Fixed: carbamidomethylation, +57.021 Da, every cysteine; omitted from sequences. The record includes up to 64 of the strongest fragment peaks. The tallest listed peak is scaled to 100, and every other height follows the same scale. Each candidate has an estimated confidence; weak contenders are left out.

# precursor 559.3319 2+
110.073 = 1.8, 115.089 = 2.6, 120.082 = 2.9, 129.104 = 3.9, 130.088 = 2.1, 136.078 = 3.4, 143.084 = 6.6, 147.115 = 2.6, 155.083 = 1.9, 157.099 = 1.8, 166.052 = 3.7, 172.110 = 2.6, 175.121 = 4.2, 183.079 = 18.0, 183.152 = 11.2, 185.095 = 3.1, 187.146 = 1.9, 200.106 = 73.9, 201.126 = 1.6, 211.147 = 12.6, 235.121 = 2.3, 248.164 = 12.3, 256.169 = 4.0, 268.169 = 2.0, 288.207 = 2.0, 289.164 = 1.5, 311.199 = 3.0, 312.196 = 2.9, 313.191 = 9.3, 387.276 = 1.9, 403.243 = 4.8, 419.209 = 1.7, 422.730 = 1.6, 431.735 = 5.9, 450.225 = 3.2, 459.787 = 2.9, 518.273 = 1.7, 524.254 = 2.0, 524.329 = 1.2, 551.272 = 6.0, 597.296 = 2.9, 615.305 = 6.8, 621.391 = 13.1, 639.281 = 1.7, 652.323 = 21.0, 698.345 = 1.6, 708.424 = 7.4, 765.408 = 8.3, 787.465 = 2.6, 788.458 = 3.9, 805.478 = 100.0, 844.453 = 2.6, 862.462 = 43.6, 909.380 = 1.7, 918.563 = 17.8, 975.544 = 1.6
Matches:
- AQLPSPHVLR, 99%
Modified residues: none
Elemental formula: C50H84N16O13
Calculated mass: 1116.6404 Da
Precursor error: +7.9 ppm
Intensity explained: 64%
Backbone bonds with an ion: 7 of 9
Taxon: Homo sapiens
Precursor neutral mass: 1116.649 Da
Order not shown by the fragments: A1-Q2, P6-H7
Fragment assignments:
110.073  imm H
157.099  internal PS-CO
172.110  a2
175.121  y1
183.079  b2-NH3
183.152  internal LP-CO
185.095  internal PS
200.106  b2
211.147  internal LP
235.121  internal PH
288.207  y2
311.199  y5 2+
313.191  b3
387.276  y3
403.243  y7 2+
419.209  internal PSPH
459.787  y8 2+
621.391  y5
708.424  y6
787.465  y7-H2O
788.458  y7-NH3
805.478  y7
918.563  y8

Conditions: The sample was obtained from Homo sapiens. Peptides were produced with trypsin as the protease. For these spectra the fragmentation method was HCD.